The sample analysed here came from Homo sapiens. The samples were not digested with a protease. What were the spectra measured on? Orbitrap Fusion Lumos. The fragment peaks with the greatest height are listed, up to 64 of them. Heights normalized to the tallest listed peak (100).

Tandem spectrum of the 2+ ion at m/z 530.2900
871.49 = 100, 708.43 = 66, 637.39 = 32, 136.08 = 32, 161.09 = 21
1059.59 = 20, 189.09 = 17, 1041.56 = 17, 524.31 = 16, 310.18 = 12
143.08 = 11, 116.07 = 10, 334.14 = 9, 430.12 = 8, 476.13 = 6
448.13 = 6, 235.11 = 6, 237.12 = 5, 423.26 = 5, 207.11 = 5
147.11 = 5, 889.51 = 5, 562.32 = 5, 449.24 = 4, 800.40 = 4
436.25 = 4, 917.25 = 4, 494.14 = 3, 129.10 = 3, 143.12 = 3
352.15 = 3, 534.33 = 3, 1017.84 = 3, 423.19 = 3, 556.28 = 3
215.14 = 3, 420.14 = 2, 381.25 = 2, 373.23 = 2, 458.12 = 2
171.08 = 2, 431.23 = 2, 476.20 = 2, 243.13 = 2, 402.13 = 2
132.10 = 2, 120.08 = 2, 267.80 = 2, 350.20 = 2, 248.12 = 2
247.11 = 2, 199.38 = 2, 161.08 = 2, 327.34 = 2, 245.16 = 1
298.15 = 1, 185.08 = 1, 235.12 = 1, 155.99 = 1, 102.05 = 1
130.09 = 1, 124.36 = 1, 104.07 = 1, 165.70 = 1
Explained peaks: 147.11 (y1 +K), 310.18 (y2 +Y), 423.26 (y3 +L), 524.31 (y4 +T), 637.39 (y5 +L), 708.43 (y6 +A), 871.49 (y7 +Y), 436.25 (y7²⁺), 189.09 (b2 +ST), 352.15 (b3 +Y), 423.19 (b4 +A), 129.10 (y1-H2O), 130.09 (y1-NH3), 171.08 (b2-H2O), 334.14 (b3-H2O), 161.09 (a2), 207.11 (int. YA-CO), 215.14 (int. LT), 235.11 (int. YA), 449.24 (int. TYAL), 136.08 (Imm-Y)
Assignment: STYALTLYK (99%)
Modified residues: none
Formula: C50H78N10O15
Backbone bonds with an ion: 7 of 8
Precursor neutral mass: 1058.565 Da
Order taken from the database: S1-T2